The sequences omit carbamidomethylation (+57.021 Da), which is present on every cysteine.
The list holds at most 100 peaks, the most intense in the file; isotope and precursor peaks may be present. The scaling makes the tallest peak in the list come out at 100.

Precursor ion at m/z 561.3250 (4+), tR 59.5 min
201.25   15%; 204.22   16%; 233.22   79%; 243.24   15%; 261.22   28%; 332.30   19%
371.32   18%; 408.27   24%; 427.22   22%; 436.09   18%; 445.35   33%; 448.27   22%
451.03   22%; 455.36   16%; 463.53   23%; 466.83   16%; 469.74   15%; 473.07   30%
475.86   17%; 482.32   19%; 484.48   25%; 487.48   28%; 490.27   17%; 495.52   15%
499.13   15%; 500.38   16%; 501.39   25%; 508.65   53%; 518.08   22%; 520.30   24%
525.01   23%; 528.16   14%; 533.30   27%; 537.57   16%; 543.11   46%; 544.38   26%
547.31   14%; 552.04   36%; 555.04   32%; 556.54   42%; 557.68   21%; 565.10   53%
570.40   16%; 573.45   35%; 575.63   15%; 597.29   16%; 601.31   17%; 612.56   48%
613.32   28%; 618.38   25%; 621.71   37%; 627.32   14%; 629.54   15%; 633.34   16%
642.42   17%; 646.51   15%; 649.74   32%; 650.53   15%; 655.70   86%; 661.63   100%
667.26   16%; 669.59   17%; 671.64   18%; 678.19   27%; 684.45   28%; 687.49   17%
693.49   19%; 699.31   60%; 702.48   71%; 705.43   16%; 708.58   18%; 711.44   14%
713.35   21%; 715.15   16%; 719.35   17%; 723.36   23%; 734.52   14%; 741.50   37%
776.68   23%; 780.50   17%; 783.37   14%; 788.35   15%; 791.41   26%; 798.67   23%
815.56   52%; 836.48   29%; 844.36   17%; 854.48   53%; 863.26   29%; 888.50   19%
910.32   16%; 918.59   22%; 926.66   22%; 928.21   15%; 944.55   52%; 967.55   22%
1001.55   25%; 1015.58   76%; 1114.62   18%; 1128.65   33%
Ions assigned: 204.22 is y2 +GK, 332.30 is y3 +K, 445.35 is y4 +L, 573.45 is y5 +Q, 702.48 is y6 +E, 815.56 is y7 +L, 944.55 is y8 +E, 1015.58 is y9 +A, 508.65 is y9++, 1128.65 is y10 +L, 565.10 is y10++, 621.71 is y11++ +L, 678.19 is y12++ +I, 863.26 is y15++ +QNK, 661.63 is y17+++ +EQ, 699.31 is y18+++ +L, 261.22 is b2 +FL, 888.50 is b7, 1001.55 is b8 +I, 1114.62 is b9 +L, 649.74 is b11++ +LA, 684.45 is y6-H2O, 233.22 is a2, 490.27 is a4, 618.38 is a5 or y16+++
Suggested sequence: FLEQQNKILLAELEQLKGK
How sure: 99%
Elemental formula: C102H172N26O30
Error: -1.1 ppm
Bond coverage: 14 of 18
Source protein: Vimentin (VIM, A0A6J0UNM8)
Position in protein: 122-140
Taxon: Pogona vitticeps
Precursor neutral mass: 2241.271 Da

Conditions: The sample derives from Pogona vitticeps. For digestion, trypsin was used. Analysis was carried out on Orbitrap Fusion Lumos. The fragment scans are low resolution (about ±0.5 m/z).